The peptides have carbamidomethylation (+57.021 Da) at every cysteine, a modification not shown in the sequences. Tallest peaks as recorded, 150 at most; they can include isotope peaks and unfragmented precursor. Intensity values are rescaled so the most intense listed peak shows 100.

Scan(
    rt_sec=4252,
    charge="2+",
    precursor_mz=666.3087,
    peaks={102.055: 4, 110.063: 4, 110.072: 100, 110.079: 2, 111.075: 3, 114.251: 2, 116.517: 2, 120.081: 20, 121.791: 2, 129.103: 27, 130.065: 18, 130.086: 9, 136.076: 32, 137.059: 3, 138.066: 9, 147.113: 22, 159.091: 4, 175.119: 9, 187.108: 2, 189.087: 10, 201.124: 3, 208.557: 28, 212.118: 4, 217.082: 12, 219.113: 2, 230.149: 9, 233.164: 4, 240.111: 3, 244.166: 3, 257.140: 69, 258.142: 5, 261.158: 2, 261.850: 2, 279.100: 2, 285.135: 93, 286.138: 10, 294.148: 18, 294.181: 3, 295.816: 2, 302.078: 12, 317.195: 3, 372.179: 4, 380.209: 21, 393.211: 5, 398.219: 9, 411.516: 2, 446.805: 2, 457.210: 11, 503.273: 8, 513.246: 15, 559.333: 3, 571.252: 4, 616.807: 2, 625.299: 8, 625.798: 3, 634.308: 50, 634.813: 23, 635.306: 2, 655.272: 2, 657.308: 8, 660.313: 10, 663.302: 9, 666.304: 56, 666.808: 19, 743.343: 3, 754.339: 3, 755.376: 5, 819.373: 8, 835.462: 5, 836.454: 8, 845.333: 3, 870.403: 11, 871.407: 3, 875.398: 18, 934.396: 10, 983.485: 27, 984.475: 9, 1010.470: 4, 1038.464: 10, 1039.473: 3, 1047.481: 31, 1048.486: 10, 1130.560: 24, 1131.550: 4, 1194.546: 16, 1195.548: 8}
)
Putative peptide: HFLDFTNYM[Oxidation]K - 0.99
Explained intensity: 77%
Precursor neutral mass: 1330.603 Da
Residues whose order the peaks leave open: none
Peaks accounted for: 110.072: immonium H | 111.075: immonium H 13C | 120.081: immonium F | 129.103: y(1)-H2O | 130.086: y(1)-NH3 | 136.076: immonium Y | 147.113: y(1) | 230.149: y(2)-CH4SO | 233.164: internal FL-CO | 257.140: a(2) | 258.142: a(2) 13C | 261.158: internal FL | 285.135: b(2) | 286.138: b(2) 13C | 294.148: y(2) | 372.179: b(6)-H2O++ | 380.209: b(3)-H2O | 393.211: y(3)-CH4SO | 398.219: b(3) | 457.210: y(3) | 513.246: b(4) | 571.252: y(4) | 634.308: precursor-CH4SO++ | 634.813: precursor-CH4SO++ 13C | 655.272: y(5)-NH3 | 657.308: precursor-H2O++ | 660.313: b(5) | 666.304: precursor++ | 666.808: precursor++ 13C | 743.343: b(6)-H2O | 755.376: y(6)-CH4SO | 819.373: y(6) | 870.403: y(7)-CH4SO | 871.407: y(7)-CH4SO 13C | 875.398: b(7) | 934.396: y(7) | 983.485: y(8)-CH4SO | 1010.470: a(8) | 1038.464: b(8) | 1039.473: b(8) 13C | 1047.481: y(8) | 1048.486: y(8) 13C | 1194.546: y(9) | 1195.548: y(9) 13C

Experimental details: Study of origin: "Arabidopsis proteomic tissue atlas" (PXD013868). Sample source (organism): Arabidopsis thaliana. Recorded for this sample: strain: Columbia-0; genotype: wild type. Proteins were subjected to digestion with trypsin. The mass spectrometer used was Q Exactive HF, with HCD as the fragmentation method.